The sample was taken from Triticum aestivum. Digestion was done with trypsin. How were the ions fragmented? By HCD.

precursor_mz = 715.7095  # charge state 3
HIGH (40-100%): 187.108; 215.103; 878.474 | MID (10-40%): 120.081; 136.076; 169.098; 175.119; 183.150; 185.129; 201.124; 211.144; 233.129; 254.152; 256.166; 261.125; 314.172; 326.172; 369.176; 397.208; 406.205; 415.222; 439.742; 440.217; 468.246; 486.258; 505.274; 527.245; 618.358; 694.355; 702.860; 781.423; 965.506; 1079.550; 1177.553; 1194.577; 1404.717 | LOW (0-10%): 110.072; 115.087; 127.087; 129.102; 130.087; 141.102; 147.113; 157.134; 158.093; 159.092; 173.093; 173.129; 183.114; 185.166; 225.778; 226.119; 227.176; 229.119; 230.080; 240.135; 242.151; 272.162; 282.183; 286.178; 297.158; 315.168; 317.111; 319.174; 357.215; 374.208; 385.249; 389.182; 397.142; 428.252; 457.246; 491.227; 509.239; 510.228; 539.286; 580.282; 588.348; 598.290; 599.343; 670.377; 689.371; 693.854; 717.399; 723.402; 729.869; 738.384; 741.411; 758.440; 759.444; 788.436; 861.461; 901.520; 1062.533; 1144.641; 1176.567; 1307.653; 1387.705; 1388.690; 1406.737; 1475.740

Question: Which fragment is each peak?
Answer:
mz,ion
175.119,y1
319.174,y3
406.205,y4
505.274,y5
618.358,y6
781.423,y7
878.474,y8
439.742,y8(2+)
965.506,y9
1079.550,y10
1194.577,y11
1307.653,y12
1404.717,y13
702.860,y13(2+)
1475.740,y14
738.384,y14(2+)
215.103,b2
314.172,b3
415.222,b4
486.258,b5
599.343,b6
670.377,b7
741.411,b8
158.093,y1-17
389.182,y4-17
1062.533,y10-17
1176.567,y11-18
1177.553,y11-17
693.854,y13-18(2+)
694.355,y13-17(2+)
729.869,y14-17(2+)
397.208,b4-18
468.246,b5-18
723.402,b8-18
187.108,a2
286.178,a3
141.102,AP-28 internal
157.134,AI-28 internal
169.098,AP internal
173.093,TA internal
173.129,VT-28 internal
183.114,VT-18 internal
183.150,PI-28 internal
185.129,AI internal
201.124,VT internal
211.144,PI internal
229.119,ID internal
230.080,DN internal
233.129,PY-28 internal
240.135,AAP internal
254.152,VTA-18 internal
256.166,AIA internal
261.125,PY internal
272.162,VTA internal
282.183,API internal
317.111,DNS internal
326.172,PID internal
357.215,TAIA internal
374.208,PYI internal
385.249,VTAI internal
440.217,PIDN internal
527.245,PIDNS internal
136.076,immonium Y

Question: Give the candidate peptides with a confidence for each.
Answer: DVVTAIAAPIDNSPYIVSGSR
Confidence in the match: 99%
Other contenders: none found

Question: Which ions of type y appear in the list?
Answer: y1, y3, y4, y5, y6, y7, y8, y9, y10, y11, y12, y13 and y14.

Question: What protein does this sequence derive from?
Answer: Guanine nucleotide-binding protein subunit beta-like protein A (CFC21_008707, A0A9R1DGW6), residues 19 to 39; it is shared, with other genes numbering 1.